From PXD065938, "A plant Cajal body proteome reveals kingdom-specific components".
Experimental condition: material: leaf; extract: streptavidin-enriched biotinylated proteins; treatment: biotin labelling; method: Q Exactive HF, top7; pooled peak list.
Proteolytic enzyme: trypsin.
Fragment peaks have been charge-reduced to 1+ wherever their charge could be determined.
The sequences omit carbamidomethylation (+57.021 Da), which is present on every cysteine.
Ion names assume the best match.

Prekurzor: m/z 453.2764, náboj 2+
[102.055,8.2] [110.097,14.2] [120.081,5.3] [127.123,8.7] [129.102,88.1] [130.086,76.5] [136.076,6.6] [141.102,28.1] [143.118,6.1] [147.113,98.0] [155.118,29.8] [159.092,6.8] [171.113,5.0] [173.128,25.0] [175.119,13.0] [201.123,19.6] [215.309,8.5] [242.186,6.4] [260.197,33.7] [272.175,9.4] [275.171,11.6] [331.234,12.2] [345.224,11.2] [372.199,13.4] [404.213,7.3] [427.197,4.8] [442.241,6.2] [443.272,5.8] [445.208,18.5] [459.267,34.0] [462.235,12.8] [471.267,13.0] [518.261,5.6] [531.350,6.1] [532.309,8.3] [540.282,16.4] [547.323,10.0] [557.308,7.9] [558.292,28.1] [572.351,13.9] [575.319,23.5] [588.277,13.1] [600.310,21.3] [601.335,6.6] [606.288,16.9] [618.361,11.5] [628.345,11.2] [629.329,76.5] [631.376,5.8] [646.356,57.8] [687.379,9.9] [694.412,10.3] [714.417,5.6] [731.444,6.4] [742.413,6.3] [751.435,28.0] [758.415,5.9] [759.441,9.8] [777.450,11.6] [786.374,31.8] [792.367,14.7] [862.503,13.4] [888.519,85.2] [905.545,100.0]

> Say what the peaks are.
a1+ (127.123), y1-H2O+ (129.102), y1-NH3+ (130.086), imm(Y) (136.076), y1+ (147.113), b1+ (155.118), int SI-CO (173.128), int SI (201.123), y2-H2O+ (242.186), y2+ (260.197), y3+ (331.234), b4-NH3+ (445.208), b4+ (462.235), y5+ (531.350), a5+ (547.323), b5-H2O+ (557.308), b5-NH3+ (558.292), b5+ (575.319), a6+ (618.361), b6-H2O+ (628.345), b6-NH3+ (629.329), b6+ (646.356), y6+ (694.412), a7+ (731.444), b7-NH3+ (742.413), y7+ (751.435), b7+ (759.441), precursor+ (905.545)

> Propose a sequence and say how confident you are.
[+26.0157]-KGYSIALK
Posterior probability: 90%

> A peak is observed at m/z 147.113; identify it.
The peak at m/z 147.113 is assigned to y1+, which represents the last residue (K), charge 1+.